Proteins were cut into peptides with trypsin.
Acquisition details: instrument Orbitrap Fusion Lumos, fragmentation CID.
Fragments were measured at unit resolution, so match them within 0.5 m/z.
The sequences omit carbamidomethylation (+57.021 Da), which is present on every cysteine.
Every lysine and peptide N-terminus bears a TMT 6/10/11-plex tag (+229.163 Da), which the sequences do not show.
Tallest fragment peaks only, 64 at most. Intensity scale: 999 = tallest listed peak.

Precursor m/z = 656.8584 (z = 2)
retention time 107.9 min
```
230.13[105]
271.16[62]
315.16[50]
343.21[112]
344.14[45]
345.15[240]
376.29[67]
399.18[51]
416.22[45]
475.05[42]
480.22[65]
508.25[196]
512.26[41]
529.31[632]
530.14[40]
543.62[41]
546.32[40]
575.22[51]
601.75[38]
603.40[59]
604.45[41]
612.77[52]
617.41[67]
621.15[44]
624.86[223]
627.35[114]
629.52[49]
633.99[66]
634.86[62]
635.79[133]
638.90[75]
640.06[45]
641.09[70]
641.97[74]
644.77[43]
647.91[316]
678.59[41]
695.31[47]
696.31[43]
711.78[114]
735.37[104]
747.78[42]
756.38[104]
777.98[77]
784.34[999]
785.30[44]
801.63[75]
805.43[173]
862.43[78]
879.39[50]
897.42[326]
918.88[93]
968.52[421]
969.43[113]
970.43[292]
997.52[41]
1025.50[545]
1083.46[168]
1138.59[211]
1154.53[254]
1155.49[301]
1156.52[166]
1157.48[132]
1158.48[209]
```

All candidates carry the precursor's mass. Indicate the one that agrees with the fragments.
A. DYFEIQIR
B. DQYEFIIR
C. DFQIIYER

A (DYFEIQIR). Matched fragment ions of the b and y series: 10 for A, 4 for B and 3 for C.

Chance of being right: 0.99
What each peak is:
271.16,y2-NH3
345.15,b1
399.18,y3-NH3
416.22,y3
480.22,a2
508.25,b2
512.26,y4-NH3
529.31,y4
530.14,y4 iso1
627.35,a3
647.91,prec-H2O 2+
756.38,a4
784.34,b4
785.30,b4 iso1
805.43,y6
879.39,b5-H2O
897.42,b5
968.52,y7
969.43,y7 iso1
997.52,a6
1025.50,b6
1138.59,b7